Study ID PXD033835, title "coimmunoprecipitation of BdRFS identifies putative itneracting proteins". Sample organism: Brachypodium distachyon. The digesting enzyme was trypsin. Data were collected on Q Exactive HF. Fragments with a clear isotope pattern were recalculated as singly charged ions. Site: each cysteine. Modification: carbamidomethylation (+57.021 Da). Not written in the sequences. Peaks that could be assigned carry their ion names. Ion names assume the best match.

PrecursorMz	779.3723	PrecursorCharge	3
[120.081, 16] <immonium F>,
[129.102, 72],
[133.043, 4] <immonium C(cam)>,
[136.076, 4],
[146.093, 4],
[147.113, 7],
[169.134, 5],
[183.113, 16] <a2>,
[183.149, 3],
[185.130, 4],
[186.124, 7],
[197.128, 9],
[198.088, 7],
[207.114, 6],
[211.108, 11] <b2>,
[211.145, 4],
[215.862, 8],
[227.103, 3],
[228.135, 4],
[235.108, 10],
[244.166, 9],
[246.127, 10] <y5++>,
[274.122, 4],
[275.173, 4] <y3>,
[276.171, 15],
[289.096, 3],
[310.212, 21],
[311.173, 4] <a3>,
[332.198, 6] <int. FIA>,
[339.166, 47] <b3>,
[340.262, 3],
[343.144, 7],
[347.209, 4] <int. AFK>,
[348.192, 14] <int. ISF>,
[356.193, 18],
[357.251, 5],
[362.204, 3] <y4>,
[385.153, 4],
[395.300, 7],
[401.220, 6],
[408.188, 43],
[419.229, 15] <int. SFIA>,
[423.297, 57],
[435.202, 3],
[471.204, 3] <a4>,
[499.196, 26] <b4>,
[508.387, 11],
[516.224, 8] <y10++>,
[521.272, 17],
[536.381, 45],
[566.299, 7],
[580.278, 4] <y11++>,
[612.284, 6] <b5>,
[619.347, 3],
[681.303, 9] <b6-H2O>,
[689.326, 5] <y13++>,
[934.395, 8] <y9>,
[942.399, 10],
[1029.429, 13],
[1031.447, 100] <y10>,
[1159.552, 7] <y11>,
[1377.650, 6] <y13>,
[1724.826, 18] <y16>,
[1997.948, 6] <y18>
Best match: (pyro)-QVQCISFIAFKPPGCEESGKA
Match probability: 0.99
Elemental formula: C103H158N26O32S2
Precursor error: -1.1 ppm
Backbone bonds with an ion: 11 of 20
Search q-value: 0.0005
Precursor neutral mass: 2335.095 Da
Order not shown by the fragments: Q1-V2, S6-I8, A9-F10, P13-E16, G19-A21